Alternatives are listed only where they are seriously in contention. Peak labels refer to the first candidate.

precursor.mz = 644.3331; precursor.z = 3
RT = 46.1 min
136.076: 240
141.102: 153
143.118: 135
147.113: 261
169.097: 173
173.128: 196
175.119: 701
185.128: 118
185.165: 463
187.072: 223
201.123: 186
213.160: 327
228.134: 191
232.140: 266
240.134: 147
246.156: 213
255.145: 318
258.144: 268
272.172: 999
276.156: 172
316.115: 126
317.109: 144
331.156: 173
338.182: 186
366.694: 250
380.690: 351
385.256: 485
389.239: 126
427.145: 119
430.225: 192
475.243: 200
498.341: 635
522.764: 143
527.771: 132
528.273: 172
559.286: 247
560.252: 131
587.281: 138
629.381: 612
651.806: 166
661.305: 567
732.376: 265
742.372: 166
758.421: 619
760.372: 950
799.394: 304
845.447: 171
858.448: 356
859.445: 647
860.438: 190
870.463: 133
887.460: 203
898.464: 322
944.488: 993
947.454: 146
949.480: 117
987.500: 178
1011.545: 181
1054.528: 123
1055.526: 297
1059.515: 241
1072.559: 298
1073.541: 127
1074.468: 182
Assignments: 173.128 -> a2 | 175.119 -> y1 | 187.072 -> GE internal | 201.123 -> b2 | 228.134 -> VQ internal | 255.145 -> y2-NH3 | 272.172 -> y2 | 316.115 -> GEE internal | 331.156 -> b6(2+) | 338.182 -> b3 | 380.690 -> b7(2+) | 385.256 -> y3 | 430.225 -> b8(2+) | 475.243 -> b4 | 498.341 -> y4 | 522.764 -> b10(2+) | 527.771 -> y9-H2O(2+) | 528.273 -> y9-H2O(2+) isotope | 587.281 -> b11(2+) | 629.381 -> y5 | 651.806 -> b12(2+) | 661.305 -> b6 | 732.376 -> a7 | 758.421 -> y6 | 760.372 -> b7 | 859.445 -> b8 | 887.460 -> y7 | 944.488 -> y8 | 987.500 -> b9 | 1054.528 -> y9-H2O | 1055.526 -> y9-NH3
Peptide matches:
  SLHHGEVVQGEEMLIPR 0.99
Modified residues: none
Chemical formula: C83H135N25O26S
Precursor error: +2.3 ppm
Share of listed intensity explained: 62%
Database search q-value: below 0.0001
Source protein: histidine kinase (MXAN_7002, Q1CWV8)
Position in protein: 524-540
Measured neutral mass: 1929.977 Da
Residues whose order the peaks leave open: S1-L2, G5-E6

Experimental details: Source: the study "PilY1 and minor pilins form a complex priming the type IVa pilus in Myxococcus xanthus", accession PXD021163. Organism of origin: Myxococcus xanthus DK 1622. Experimental condition: strain: DK1622 derivative. Proteins were digested with trypsin. Acquired on Q Exactive.